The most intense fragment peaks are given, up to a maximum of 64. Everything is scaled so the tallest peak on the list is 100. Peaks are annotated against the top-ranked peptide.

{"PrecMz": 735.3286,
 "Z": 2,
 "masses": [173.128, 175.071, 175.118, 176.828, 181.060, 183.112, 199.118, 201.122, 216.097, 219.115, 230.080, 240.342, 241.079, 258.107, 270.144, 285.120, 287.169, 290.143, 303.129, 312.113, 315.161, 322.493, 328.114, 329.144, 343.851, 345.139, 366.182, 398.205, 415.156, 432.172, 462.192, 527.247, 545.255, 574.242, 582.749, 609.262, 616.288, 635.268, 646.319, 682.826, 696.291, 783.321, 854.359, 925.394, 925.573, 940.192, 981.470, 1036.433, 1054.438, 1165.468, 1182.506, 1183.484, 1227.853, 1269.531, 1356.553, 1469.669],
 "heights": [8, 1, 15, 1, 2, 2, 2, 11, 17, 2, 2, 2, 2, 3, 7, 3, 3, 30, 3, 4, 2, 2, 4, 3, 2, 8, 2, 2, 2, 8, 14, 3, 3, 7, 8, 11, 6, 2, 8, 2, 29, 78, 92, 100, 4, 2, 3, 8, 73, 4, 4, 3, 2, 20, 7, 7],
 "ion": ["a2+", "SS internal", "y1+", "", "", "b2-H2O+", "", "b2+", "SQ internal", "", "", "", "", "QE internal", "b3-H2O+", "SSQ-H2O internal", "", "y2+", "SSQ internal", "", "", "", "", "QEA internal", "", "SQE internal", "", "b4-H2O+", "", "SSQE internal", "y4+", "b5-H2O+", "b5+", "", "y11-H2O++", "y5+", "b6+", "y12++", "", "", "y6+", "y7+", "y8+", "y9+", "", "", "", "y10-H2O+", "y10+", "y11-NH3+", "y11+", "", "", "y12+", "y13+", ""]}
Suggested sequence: LSSQEAASSFGDDR 0.99
Precursor error: -0.3 ppm
Explained intensity: 90%
Cleavages seen: 12 of 13
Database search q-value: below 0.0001
Protein: Propionyl-CoA carboxylase alpha chain, mitochondrial (PCCA, P05165)
Position in protein: 244-257
Organism: Homo sapiens
Measured neutral mass: 1468.643 Da
Order not fixed by the main ion series: G11-D12

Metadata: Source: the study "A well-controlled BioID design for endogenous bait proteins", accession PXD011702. This sample is of Homo sapiens origin. For digestion, trypsin was used. Acquisition was done on Q Exactive. Fragments with a clear isotope pattern were recalculated as singly charged ions.